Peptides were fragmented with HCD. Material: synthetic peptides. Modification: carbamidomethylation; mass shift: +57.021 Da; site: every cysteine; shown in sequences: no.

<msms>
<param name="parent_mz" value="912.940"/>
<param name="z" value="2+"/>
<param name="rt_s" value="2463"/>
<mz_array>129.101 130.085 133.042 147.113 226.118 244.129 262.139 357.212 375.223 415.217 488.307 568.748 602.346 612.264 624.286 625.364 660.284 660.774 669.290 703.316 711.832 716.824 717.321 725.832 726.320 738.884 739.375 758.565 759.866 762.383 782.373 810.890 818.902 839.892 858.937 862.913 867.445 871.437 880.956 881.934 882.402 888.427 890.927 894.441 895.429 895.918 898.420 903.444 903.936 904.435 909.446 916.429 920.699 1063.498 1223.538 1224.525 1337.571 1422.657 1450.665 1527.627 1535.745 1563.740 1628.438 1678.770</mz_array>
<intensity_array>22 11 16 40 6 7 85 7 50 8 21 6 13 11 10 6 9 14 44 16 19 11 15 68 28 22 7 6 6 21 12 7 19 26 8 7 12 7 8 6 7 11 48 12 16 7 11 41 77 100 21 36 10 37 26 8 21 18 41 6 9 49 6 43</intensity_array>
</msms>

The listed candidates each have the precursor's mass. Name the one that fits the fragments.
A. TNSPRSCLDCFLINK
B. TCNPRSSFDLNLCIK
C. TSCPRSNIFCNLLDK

Pick C, TSCPRSNIFCNLLDK.

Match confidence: 99%
Peak labels:
147.113 y1
262.139 y2
375.223 y3
488.307 y4
602.346 y5
762.383 y6
909.446 y7
738.884 y12^2
818.902 y13^2
916.429 b8
1063.498 b9
1223.538 b10
612.264 b10^2
1337.571 b11
669.290 b11^2
1450.665 b12
725.832 b12^2
1563.740 b13
782.373 b13^2
1678.770 b14
839.892 b14^2
129.101 y1-18
130.085 y1-17
244.129 y2-18
357.212 y3-18
898.420 b8-18
660.284 b11-18^2
660.774 b11-17^2
716.824 b12-18^2
717.321 b12-17^2
1422.657 a12
1535.745 a13
903.936 prec-18^2
133.042 immonium C(cam)
904.435 prec-18^2 iso1